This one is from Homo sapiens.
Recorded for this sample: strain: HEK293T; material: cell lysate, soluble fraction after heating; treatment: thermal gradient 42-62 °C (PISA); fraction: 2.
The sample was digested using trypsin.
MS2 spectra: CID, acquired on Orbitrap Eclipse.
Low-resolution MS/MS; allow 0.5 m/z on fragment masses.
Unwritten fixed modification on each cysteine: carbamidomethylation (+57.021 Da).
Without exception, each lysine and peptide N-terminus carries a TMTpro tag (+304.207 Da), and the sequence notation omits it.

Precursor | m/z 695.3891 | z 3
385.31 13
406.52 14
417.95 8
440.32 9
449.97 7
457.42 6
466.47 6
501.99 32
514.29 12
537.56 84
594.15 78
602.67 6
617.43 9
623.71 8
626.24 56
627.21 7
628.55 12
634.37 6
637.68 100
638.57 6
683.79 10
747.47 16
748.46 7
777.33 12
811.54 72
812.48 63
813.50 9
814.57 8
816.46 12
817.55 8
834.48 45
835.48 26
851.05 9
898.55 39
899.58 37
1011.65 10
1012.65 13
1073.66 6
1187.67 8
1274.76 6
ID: AEELSPAALSPSLEPIR (confident, 99%)
Mods: only the fixed ones
Formula: C86[13C]7H155N21[15N]2O30
Calculated monoisotopic mass: 2083.1486 Da
Mass error: -1.5 ppm
Intensity explained: 74%
Cleavages seen: 10 of 16
Organism: Homo sapiens
Precursor neutral mass: 2083.145 Da
Order not shown by the fragments: A1-E3, P11-L13, P15-R17
Fragment annotation:
385.31 13 y3
406.52 14 y7++
417.95 8 b5++
440.32 9 ?
449.97 7 y8++
457.42 6 ?
466.47 6 b6++
501.99 32 b7++
514.29 12 y4
537.56 84 b8++
594.15 78 b9++
602.67 6 ?
617.43 9 ?
623.71 8 ?
626.24 56 y12++
627.21 7 ?
628.55 12 b10-H2O++
634.37 6 b3
637.68 100 b10++
638.57 6 ?
683.79 10 ?
747.47 16 b4
748.46 7 b4 13C
777.33 12 ?
811.54 72 y7
812.48 63 ?
813.50 9 ?
814.57 8 ?
816.46 12 b5-H2O
817.55 8 ?
834.48 45 b5
835.48 26 b5 13C
851.05 9 ?
898.55 39 y8
899.58 37 ?
1011.65 10 y9
1012.65 13 ?
1073.66 6 b8
1187.67 8 ?
1274.76 6 ?